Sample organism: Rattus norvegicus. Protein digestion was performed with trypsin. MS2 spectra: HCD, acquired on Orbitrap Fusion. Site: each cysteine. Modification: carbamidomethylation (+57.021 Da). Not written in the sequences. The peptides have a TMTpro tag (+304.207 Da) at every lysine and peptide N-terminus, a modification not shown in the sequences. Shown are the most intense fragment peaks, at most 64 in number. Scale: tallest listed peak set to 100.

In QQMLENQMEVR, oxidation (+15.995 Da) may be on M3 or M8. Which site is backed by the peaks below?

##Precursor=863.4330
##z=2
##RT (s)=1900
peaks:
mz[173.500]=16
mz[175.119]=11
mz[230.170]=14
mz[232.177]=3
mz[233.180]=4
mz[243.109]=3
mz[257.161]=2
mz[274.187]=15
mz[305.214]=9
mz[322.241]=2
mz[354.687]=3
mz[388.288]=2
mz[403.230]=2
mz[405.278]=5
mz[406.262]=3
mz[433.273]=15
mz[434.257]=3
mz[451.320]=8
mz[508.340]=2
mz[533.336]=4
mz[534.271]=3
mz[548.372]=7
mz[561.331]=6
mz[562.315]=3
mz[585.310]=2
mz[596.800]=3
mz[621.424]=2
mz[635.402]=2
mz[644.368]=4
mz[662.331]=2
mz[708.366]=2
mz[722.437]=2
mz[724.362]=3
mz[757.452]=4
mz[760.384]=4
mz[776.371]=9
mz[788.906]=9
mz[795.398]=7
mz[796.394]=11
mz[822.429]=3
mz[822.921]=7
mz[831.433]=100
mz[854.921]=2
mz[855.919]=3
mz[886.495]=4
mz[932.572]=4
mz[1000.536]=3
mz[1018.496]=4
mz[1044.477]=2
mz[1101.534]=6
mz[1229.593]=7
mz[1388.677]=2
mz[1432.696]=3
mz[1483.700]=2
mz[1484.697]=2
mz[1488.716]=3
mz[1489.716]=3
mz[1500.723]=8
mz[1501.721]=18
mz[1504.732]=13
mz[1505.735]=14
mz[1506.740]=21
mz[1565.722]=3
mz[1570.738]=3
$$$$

For y4 at 534.271, y6 at 776.371 and y8 at 1018.496, M3 gives a match and placement on M8 gives none. It sits on M3: QQM(+15.99)LENQMEVR.

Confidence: confident
Ions assigned: y1 175.119 | y2 274.187 | y3 403.230 | y4 534.271 | y5 662.331 | y6 776.371 | y8 1018.496 | b1 433.273 | b2 561.331 | b3 708.366 | y2-NH3 257.161 | y9-CH4SO 1101.534 | y10-CH4SO 1229.593 | b3-CH4SO 644.368 | b4-CH4SO 757.452 | b5-CH4SO 886.495 | b6-CH4SO 1000.536 | b9-CH4SO 1388.677 | a1 405.278 | a2 533.336 | prec-CH4SO²⁺ 831.433 | prec-NH3²⁺ 854.921 | intact tag 305.214